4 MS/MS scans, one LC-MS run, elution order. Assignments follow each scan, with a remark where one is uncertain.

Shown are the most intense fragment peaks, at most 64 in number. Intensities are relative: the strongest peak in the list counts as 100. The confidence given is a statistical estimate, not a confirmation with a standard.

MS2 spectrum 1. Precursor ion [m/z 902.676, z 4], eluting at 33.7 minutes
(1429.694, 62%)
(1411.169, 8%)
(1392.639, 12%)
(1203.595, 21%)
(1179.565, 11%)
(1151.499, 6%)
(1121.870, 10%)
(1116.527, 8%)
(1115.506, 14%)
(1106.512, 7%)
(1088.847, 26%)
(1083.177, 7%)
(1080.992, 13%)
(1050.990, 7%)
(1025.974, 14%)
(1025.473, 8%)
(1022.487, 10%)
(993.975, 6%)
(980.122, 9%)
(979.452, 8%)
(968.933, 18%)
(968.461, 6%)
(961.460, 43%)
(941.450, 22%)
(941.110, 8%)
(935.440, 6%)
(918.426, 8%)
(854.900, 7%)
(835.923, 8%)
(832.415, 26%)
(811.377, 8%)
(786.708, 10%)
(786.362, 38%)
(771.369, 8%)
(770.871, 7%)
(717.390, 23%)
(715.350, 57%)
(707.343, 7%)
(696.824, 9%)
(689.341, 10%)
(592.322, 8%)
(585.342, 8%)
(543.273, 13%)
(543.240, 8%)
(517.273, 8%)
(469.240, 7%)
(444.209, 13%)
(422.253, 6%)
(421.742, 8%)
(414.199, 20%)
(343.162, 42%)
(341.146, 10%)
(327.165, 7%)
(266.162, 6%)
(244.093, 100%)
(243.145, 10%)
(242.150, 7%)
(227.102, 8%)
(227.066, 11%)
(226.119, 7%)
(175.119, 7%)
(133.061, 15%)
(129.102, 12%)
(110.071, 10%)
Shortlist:
#1 DQVAEKDPTQHKEDEGEIQPENKEDSIENVR via the M+1 peak (probable, 90%)
Chemical formula: C148H236N44O61; Explained intensity: 82%; Cleavages seen: 19 of 30; Residues the ladder does not order: D1-Q2, P8-H11, E15-E17, P20-E21, N22-K23, S26-I27, E28-V30
Identified fragments:
b2	244.093
y12	1429.694
y12^2+	715.350
y8	961.460
b3	343.162
b7	786.362
y7	832.415
y28^3+	1088.847
y6	717.390
y24^3+ isotope	941.450
y10	1203.595
b4	414.199
b17^2+	968.933
b18^2+ isotope	1025.974
y19^2+	1115.506
int(AEKD)	444.209
b19-NH3^2+	1080.992
y20^2+	1179.565
b2-NH3	227.066
b12^2+	689.341
int(PEN)	341.146
y29^3+	1121.870
int(NK)	243.145
y20^3+	786.708
H immonium	110.071
b5	543.240
y24^3+	941.110
b14^2+	811.377
y25^3+	979.452
int(PTQHK)	592.322
int(PE)	227.102
y24^2+	1411.169
b18^2+	1025.473
y13-NH3^2+ isotope	771.369
y4	517.273
y14^2+	835.923
b6-H2O^2+	327.165
int(QP)	226.119
y18^2+	1050.990
int(IQ)	242.150
y13-NH3^2+	770.871
y19-H2O^2+	1106.512
int(PENK)	469.240
y1	175.119
int(HK)	266.162

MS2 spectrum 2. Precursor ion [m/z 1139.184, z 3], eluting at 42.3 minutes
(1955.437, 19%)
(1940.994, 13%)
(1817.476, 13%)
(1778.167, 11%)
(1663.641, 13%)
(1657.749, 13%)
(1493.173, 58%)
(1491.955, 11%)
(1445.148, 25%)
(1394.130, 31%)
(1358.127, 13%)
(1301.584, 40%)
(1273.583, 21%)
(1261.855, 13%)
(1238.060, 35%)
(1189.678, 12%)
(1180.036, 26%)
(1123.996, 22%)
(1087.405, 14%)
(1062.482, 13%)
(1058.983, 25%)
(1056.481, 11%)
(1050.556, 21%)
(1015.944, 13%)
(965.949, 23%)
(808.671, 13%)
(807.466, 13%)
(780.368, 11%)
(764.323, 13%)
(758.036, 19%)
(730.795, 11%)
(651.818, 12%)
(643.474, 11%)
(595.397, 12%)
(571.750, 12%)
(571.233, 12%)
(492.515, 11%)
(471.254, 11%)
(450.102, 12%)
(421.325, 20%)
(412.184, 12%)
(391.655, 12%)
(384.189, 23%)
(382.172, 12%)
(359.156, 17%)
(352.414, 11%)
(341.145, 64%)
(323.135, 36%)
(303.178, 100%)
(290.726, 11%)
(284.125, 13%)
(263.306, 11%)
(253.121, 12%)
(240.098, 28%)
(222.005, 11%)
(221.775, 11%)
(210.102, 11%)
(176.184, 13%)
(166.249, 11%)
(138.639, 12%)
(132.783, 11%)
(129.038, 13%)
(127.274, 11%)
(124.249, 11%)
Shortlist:
#1 EQTAPTGQGADIEADQGGEAADSQREEAIADQR via the M+1 peak (probable, 90%)
Chemical formula: C135H216N44O60; Explained intensity: 40%; Cleavages seen: 10 of 32; Residues the ladder does not order: E1-T3, P5-T6, G7-Q8, G9-D11, I12-E13, A14-D15, Q16-E19, A20-D22, S23-D31, Q32-R33
Identified fragments:
y2	303.178
b3-H2O	341.145
y29^2+	1493.173
y25^2+	1301.584
y27^2+	1394.130
b2-H2O	240.098
y22^2+	1180.036
y20^2+	1058.983
int(PTGQ)	384.189
y18^2+	965.949
b3	359.156
y11^2+	651.818
b4-H2O	412.184
y14^2+	780.368

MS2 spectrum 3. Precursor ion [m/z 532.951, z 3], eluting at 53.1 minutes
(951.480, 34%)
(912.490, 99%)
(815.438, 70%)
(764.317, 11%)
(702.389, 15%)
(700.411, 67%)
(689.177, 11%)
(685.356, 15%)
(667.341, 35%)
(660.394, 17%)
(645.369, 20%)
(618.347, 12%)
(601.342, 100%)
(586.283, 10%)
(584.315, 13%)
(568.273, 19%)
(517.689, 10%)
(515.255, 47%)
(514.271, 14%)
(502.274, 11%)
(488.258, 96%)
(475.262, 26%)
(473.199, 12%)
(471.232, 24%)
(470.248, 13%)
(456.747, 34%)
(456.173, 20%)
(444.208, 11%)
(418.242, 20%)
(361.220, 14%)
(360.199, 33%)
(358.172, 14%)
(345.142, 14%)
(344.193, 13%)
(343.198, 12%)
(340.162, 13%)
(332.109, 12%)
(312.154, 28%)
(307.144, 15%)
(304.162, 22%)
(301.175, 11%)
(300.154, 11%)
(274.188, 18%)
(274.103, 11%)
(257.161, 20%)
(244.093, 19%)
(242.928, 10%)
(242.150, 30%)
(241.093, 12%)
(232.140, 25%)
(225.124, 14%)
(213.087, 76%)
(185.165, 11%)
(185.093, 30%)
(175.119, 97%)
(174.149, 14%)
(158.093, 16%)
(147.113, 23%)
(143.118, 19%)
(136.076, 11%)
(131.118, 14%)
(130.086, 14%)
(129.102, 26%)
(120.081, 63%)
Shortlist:
#1 LQTN(deam)GAVPDVLQQGR (secure, 99%)
Chemical formula: C67H113N21O24; Explained intensity: 61%; Cleavages seen: 11 of 14; Residues the ladder does not order: L1-Q2, N4-A6
Identified fragments:
y5	601.342
y8	912.490
y1	175.119
y4	488.258
int(PD)	213.087
y7	815.438
y6	700.411
b7-H2O	667.341
y8^2+	456.747
y3	360.199
int(PD-CO)	185.093
b2	242.150
int(VPD)	312.154
y2	232.140
y4-NH3	471.232
int(N(deam)GA)	244.093
b6-H2O	568.273
y1-NH3	158.093
b7	685.356
b2-NH3	225.124
int(QTN(deam))	345.142
y4-H2O	470.248
y5-NH3	584.315
b3	343.198
int(TN(deam)G)	274.103
y5^2+	301.175
b6	586.283

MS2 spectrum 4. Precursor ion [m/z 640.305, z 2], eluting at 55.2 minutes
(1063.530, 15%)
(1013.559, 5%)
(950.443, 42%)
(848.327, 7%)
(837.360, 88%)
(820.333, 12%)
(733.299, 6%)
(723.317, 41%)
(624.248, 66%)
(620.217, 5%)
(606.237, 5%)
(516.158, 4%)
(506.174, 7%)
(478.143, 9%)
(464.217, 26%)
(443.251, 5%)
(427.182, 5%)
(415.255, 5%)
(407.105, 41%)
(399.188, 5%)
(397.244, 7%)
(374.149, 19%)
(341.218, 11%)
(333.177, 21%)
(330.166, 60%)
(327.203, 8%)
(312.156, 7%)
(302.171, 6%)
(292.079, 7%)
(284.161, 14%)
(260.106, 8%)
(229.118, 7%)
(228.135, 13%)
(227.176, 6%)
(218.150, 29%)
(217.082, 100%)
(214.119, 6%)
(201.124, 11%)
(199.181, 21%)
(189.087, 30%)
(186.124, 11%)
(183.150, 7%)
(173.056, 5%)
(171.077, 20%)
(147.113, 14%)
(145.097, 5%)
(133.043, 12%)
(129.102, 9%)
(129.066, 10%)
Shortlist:
#1 TDLLNVC(cam)MDAK (favoured, 70%)
#2 TDLLNVC(cam)MN(deam)AK (outside chance, 20%)
Identified fragments, assuming the first:
b2	217.082
y7	837.360
y5	624.248
b3	330.166
y8	950.443
int(C(cam)MD)	407.105
y6	723.317
a2	189.087
y2	218.150
y4	464.217
int(LL-CO)	199.181
y3	333.177
int(NVC(cam))	374.149
y9	1063.530
y1	147.113
int(LN)	228.135
C(cam) immonium	133.043
y7-NH3	820.333
y2-NH3	201.124
int(LLN)	341.218
int(NV-CO)	186.124
int(C(cam)MDA)	478.143
y1-H2O	129.102
int(VC(cam))	260.106
int(LNV)	327.203
int(DL)	229.118
int(C(cam)M)	292.079
b3-H2O	312.156
int(VC(cam)MD)	506.174
int(LL)	227.176
a3	302.171
int(NV)	214.119
a4	415.255
b4	443.251
y5-H2O	606.237

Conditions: Species: Homo sapiens. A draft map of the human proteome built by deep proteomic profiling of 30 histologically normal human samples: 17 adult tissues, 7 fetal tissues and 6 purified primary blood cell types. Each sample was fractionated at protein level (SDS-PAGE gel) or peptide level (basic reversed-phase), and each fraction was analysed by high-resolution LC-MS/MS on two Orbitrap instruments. Sample details: clinical group: histologically normal; time: adult; material: pancreas; extract: basic reversed-phase peptide fractionation; method: basic reversed-phase fractionation, LTQ Orbitrap Elite; fraction: 09. The proteins had been digested by trypsin. The fragments were produced by HCD.